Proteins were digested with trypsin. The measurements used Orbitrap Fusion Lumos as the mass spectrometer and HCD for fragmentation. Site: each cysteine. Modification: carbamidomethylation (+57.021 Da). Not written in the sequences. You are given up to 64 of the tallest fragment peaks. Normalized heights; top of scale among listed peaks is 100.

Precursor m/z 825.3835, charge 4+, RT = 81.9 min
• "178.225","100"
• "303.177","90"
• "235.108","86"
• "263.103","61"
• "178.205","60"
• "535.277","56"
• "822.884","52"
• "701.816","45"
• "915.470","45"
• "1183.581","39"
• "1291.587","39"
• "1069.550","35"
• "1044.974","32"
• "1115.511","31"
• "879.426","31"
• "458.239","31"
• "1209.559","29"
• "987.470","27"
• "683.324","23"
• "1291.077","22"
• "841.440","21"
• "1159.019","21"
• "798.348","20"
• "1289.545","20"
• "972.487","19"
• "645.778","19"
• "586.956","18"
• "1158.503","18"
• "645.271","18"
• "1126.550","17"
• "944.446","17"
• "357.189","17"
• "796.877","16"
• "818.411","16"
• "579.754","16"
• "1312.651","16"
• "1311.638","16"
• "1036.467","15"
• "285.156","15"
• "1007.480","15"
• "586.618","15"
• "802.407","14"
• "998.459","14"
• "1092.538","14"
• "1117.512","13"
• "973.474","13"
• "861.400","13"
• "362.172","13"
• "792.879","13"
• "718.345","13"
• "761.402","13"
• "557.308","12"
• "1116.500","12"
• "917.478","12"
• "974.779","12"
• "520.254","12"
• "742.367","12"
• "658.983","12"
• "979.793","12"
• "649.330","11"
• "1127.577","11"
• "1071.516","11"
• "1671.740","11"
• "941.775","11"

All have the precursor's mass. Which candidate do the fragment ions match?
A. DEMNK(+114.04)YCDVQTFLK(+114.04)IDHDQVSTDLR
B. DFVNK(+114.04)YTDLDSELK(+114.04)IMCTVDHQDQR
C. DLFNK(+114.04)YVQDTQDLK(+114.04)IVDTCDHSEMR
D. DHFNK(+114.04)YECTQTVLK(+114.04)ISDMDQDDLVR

Which one? B, DFVNK(+114.04)YTDLDSELK(+114.04)IMCTVDHQDQR.

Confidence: 90%
Peaks accounted for: {"235.11": "a2", "263.10": "b2", "303.18": "y2", "357.19": "int. NK(+114.04)", "362.17": "b3", "520.25": "int. NK(+114.04)Y", "579.75": "y9^2+", "586.62": "y13^3+", "586.96": "y13^3+ isotope", "645.27": "y10^2+", "645.78": "y10^2+ isotope", "683.32": "y5", "701.82": "y11^2+", "718.35": "b5", "798.35": "y6", "822.88": "y12^2+", "879.43": "y13^2+", "941.78": "y21^3+", "979.79": "y22^3+", "987.47": "y15^2+", "998.46": "y8", "1036.47": "y16-NH3^2+", "1044.97": "y16^2+", "1158.50": "y9", "1159.02": "y18^2+", "1209.56": "y19^2+", "1289.55": "y10", "1291.08": "y20^2+", "1291.59": "y20^2+ isotope"}